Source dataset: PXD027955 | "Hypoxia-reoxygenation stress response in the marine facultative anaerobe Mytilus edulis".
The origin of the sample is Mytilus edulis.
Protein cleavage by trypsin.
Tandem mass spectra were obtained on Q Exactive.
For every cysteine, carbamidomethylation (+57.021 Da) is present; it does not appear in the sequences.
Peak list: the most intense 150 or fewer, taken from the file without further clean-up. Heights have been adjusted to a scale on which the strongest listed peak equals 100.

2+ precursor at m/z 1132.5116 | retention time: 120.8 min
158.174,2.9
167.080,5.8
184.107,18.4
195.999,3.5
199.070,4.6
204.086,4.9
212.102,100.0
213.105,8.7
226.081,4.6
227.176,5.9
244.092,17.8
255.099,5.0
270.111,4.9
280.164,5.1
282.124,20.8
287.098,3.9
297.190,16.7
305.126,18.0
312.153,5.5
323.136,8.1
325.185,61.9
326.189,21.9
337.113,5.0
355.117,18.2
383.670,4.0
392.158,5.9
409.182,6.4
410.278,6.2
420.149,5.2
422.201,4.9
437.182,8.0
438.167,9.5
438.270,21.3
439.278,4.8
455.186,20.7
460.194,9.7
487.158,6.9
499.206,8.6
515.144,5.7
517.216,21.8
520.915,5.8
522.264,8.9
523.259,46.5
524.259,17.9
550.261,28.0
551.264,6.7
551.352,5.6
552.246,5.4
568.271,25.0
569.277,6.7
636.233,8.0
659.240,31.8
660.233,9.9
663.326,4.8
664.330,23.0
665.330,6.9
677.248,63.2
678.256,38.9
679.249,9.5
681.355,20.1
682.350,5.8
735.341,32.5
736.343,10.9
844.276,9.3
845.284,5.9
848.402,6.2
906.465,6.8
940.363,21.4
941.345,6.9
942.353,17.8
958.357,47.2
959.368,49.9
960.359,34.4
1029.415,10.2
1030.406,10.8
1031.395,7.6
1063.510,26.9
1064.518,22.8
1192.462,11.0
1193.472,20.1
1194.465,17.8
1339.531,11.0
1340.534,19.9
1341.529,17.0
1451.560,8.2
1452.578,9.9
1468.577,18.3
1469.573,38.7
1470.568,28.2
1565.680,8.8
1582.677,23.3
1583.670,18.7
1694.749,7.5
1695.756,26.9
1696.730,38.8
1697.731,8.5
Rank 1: no confident match
Neutral mass: 2263.009 Da